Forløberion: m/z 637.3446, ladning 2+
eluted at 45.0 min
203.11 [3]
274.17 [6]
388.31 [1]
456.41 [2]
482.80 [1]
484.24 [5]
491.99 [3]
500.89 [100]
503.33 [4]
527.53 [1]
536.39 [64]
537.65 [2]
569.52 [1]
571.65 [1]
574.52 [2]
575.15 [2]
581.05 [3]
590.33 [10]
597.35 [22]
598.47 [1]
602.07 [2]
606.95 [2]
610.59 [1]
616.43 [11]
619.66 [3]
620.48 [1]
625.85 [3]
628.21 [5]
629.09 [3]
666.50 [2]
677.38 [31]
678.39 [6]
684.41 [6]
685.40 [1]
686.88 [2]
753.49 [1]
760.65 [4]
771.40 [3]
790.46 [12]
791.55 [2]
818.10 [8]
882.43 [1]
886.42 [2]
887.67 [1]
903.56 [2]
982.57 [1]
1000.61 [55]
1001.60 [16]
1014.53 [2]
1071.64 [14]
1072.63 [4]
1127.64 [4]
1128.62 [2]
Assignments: y3 = 388.31, y4 = 503.33, y5 = 590.33, y6 = 677.38, y7 = 790.46, y8 = 903.56, y9 = 1000.61, y9^2 = 500.89, y10 = 1071.64, y10^2 = 536.39, b2 = 203.11, b3 = 274.17, b5 = 484.24, b6 = 597.35, b7 = 684.41, b8 = 771.40, b10 = 1014.53, b11 = 1127.64, y9-18^2 = 491.99, b7-18 = 666.50, b6 13C = 598.47, y6 13C = 678.39, b7 13C = 685.40, y7 13C = 791.55, y9 13C = 1001.60, y10 13C = 1072.63, b11 13C = 1128.62
Hits:
1. AMAPLLSSDQLK (99%)
Mods: none | Molecular formula: C55H96N14O18S | Monoisotopic mass: 1272.6748 Da | Error: -0.1 ppm | Backbone bonds with an ion: 10 of 11 | Observed mass: 1272.675 Da | Order not fixed by the main ion series: A1-M2

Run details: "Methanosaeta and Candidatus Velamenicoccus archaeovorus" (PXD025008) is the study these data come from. Conditions of this sample: run type: fraction series; organism: Methanosaeta and Candidatus Velamenicoccus archaeovorus (enrichment culture); material: cells; medium: methanogenic medium with limonene as carbon source; fraction: gel slice 10. Proteolysis: trypsin. The instrument in this experiment was LTQ Orbitrap Velos; ions were fragmented by CID. Fragments were measured at unit resolution, so match them within 0.5 m/z.